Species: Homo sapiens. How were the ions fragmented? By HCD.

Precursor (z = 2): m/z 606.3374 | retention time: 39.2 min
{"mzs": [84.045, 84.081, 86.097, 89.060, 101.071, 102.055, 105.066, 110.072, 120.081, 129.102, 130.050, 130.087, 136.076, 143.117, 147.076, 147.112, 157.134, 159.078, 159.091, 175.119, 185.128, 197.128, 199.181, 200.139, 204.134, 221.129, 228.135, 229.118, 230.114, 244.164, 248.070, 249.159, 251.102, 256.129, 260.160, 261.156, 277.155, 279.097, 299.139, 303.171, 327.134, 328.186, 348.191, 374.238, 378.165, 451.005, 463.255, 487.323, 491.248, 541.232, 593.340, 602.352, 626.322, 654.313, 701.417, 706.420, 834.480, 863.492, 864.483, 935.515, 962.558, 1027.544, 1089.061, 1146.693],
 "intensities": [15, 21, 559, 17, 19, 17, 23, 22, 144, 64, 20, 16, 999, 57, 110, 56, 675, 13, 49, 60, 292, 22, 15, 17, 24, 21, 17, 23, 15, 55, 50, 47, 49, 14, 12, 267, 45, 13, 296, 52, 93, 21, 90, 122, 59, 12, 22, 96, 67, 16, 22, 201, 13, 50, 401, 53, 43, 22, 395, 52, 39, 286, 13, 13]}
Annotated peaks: y1 147.11; y2 204.13; y3 261.16; y4 374.24; y5 487.32; y5(2+) 244.16; y6 602.35; y7 701.42; y8 864.48; y9 1027.54; b2 185.13; b3 348.19; y1-18 129.10; y1-17 130.09; a2 157.13; IGG internal 228.14; DL internal 229.12; LY-28 internal 249.16; LY internal 277.16; YY-28 internal 299.14; YY internal 327.13; VDL internal 328.19; YVD internal 378.17; YVDL internal 491.25; YYVD internal 541.23; immonium K-17 84.08; immonium L/I 86.10; immonium Y 136.08
Possible peptides:
1. ALYYVDLIGGK, probability 0.99
Mods: none; Monoisotopic mass: 1210.6598 Da; Intensity explained: 82%; Bond coverage: 9 of 10; Protein: Acylamino-acid-releasing enzyme (APEH, P13798); Protein positions: 281-291; Protein's organism: Homo sapiens; Order not shown by the fragments: A1-L2